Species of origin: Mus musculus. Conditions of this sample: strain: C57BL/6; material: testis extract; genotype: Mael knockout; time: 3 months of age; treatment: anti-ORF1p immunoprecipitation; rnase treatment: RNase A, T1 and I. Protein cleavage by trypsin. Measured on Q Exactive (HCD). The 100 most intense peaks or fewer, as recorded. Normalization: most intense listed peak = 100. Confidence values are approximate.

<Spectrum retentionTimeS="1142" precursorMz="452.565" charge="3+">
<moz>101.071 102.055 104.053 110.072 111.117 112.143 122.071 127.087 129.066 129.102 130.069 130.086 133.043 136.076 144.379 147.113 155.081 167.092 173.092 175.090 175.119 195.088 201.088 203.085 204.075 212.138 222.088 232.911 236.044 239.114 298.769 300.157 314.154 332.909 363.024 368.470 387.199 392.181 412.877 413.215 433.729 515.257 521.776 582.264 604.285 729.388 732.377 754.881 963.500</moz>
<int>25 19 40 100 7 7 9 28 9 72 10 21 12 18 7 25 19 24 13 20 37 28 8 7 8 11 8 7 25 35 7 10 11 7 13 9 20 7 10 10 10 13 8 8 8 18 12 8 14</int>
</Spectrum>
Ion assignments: 175.12 (y1 +R), 387.20 (y3 +PD), 515.26 (y4 +Q), 729.39 (y6 +TL), 433.73 (y7^2 +H), 963.50 (y8 +P), 239.11 (b2 +TH), 314.15 (b6^2), 521.78 (y9-H2O^2), 101.07 (immonium Q), 110.07 (immonium H)
Sequence: THGPPHTLQPDR
Match probability: 0.99
PTMs: none
Molecular formula: C58H90N20O18
Calculated mass: 1354.6742 Da
Cleavages seen: 7 of 11
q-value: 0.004
Cleavage: one end was not made by the enzyme